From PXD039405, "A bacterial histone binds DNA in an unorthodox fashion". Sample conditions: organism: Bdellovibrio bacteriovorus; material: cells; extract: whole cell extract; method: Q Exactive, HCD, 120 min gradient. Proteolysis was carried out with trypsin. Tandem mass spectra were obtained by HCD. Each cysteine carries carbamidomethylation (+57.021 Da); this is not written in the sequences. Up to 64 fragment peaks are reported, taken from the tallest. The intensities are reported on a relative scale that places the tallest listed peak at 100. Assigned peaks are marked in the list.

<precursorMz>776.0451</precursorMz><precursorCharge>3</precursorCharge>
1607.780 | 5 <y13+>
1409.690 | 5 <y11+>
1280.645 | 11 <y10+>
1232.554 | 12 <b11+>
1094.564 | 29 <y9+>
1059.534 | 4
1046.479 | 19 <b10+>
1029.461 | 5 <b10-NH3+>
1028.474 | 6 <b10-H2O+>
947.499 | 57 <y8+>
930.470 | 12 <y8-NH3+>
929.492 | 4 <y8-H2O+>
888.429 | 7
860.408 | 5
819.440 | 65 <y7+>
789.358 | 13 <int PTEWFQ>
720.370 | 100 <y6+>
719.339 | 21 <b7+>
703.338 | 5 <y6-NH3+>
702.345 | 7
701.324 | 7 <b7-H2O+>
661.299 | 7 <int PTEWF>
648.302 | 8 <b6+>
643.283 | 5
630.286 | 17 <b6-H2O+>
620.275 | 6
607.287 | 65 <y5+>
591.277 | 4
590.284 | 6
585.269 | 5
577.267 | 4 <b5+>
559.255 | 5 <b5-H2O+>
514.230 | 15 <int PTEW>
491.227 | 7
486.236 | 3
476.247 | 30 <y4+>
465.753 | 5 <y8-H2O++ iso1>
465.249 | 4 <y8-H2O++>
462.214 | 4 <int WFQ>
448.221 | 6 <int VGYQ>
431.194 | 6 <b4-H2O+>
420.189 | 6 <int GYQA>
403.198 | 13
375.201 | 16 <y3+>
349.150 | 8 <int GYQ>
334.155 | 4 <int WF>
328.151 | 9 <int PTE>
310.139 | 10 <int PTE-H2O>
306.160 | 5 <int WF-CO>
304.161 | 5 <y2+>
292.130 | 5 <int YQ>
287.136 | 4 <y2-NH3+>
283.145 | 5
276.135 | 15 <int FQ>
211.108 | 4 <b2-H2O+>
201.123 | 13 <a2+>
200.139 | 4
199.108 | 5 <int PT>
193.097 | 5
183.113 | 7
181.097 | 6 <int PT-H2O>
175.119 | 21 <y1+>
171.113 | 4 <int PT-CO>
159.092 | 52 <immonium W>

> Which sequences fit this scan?
  EVGYQAAPTEWFQVLMTAER (99%)

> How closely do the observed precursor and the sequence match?
+1.5 ppm, based on a calculated m/z of 776.0439.

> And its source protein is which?
Uncharacterized protein (B9G79_04970, A0A1Z3N688, Bdellovibrio bacteriovorus), residues 35 to 54.

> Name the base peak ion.
The ion y6+ gives the peak at m/z 720.370; it corresponds to the last 6 residues (LMTAER), charge 1+.